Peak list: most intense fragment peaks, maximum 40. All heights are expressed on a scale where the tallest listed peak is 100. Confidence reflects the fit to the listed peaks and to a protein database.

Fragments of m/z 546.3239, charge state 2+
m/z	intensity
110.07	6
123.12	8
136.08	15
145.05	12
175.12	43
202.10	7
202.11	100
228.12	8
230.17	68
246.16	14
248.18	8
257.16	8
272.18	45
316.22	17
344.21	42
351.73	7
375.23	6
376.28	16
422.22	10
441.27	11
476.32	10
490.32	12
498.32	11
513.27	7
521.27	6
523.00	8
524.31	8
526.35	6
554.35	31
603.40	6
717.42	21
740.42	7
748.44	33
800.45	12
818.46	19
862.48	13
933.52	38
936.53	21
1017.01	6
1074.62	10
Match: [TMT6plex]-NPIYTVR 0.95
Elemental formula: C47[13C]4H83N12[15N]O13
Theoretical neutral mass: 1090.6338 Da
Precursor mass error: -0.5 ppm
Share of listed intensity explained: 46%
Bonds covered: 6 of 6
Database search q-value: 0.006
Neutral mass: 1090.633 Da
Stretches of unproven order: none
What each peak is: 136.08 imm Y, 175.12 y1, 230.17 intact tag, 257.16 y2-NH3, 316.22 a1, 344.21 b1, 375.23 y3, 441.27 b2, 521.27 y4-NH3, 526.35 a3, 554.35 b3, 717.42 b4, 748.44 y6, 800.45 b5-H2O, 818.46 b5

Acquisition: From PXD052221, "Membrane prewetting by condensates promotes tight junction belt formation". The biological source of the sample is Canis lupus familiaris. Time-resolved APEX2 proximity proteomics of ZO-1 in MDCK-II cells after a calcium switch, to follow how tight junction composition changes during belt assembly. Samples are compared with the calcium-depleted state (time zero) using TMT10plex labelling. Experimental condition: strain: MDCK-II. The protein sample was treated with trypsin for digestion. Which instrument? Orbitrap Fusion Lumos.